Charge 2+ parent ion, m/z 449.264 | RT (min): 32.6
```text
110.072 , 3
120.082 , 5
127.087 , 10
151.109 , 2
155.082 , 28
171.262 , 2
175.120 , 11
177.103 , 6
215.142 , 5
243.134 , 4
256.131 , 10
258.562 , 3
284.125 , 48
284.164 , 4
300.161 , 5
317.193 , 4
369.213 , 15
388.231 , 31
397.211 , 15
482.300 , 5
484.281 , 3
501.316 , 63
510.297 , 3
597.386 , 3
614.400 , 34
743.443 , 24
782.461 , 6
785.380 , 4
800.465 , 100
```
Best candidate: PGEILAAAR
Estimated probability: 0.99
Close rivals: none
Elemental formula: C39H68N12O12
Monoisotopic mass: 896.5080 Da
Bond coverage: 7 of 8
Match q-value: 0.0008
Source protein: Iron-only hydrogenase maturation protein HydE (SAMN02745219_01260, A0A1M6ENJ0)
Position in protein: 88-96
Measured neutral mass: 896.513 Da
Termini: one end was not made by the enzyme
Order not fixed by the main ion series: none
Annotated peaks: 175.120: y1, 317.193: y3, 388.231: y4, 501.316: y5, 614.400: y6, 743.443: y7, 800.465: y8, 155.082: b2, 284.125: b3, 397.211: b4, 510.297: b5, 782.461: y8-H2O, 127.087: a2, 256.131: a3, 369.213: a4, 482.300: a5, 215.142: internal-EI-CO, 243.134: internal-EI

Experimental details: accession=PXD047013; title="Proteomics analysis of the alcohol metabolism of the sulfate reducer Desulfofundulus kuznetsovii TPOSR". The sample under study is from Desulfofundulus sp. TPOSR. Experimental condition: strain: TPOSR (DSM 110707); genome: GCF_011393055.1; material: cells; treatment: lactate (20 mM) as electron donor; time: mid-exponential phase. Digested with trypsin. Mass spectrometer Orbitrap Exploris 480, fragmentation HCD.